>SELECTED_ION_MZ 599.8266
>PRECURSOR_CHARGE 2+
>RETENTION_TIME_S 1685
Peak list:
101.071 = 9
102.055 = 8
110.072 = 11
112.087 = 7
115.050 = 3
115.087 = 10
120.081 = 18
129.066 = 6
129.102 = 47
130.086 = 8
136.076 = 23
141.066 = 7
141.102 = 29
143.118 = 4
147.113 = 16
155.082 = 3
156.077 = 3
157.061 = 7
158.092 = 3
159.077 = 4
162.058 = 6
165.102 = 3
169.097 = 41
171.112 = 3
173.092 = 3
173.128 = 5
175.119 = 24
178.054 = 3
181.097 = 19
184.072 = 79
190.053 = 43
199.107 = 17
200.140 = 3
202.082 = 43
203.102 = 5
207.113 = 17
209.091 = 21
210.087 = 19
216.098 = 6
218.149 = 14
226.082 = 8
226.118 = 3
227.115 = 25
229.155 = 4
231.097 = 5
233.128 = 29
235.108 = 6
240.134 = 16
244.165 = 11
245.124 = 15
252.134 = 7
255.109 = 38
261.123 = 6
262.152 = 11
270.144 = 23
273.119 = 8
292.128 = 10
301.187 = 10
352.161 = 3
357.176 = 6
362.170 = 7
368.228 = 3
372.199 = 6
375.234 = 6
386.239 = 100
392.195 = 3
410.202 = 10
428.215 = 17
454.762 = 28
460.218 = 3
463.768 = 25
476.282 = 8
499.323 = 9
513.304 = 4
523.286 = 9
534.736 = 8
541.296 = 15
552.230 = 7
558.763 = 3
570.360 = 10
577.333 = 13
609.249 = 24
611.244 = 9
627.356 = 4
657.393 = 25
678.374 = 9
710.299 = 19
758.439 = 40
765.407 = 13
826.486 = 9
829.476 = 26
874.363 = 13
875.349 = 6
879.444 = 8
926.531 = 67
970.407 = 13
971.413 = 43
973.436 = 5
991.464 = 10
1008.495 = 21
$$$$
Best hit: GGSAPATSALPAAK
Assignment confidence: 99%
Monoisotopic mass: 1197.6354 Da
Mass error: +2.7 ppm
Backbone bonds with an ion: 11 of 13
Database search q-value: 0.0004
What each peak is: y1+ = 147.113, y2+ = 218.149, y4+ = 386.239, y5+ = 499.323, y6+ = 570.360, y7+ = 657.393, y8+ = 758.439, y9+ = 829.476, y10+ = 926.531, y10++ = 463.768, b2+ = 115.050, b3+ = 202.082, b4+ = 273.119, y1-H2O+ = 129.102, y1-NH3+ = 130.086, y2-H2O+ = 200.140, y4-H2O+ = 368.228, y10-H2O++ = 454.762, b3-H2O+ = 184.072, b4-H2O+ = 255.109, b5-H2O+ = 352.161, a4+ = 245.124, GSA internal = 216.098, APA internal = 240.134, PAT-H2O internal = 252.134, PAT internal = 270.144, PATS internal = 357.176, PATSA internal = 428.215, PATSAL internal = 541.296

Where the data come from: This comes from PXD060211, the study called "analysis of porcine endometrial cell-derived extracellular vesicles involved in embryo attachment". Sample origin: Sus scrofa domesticus. The protease used was trypsin. Spectrometer: Q Exactive.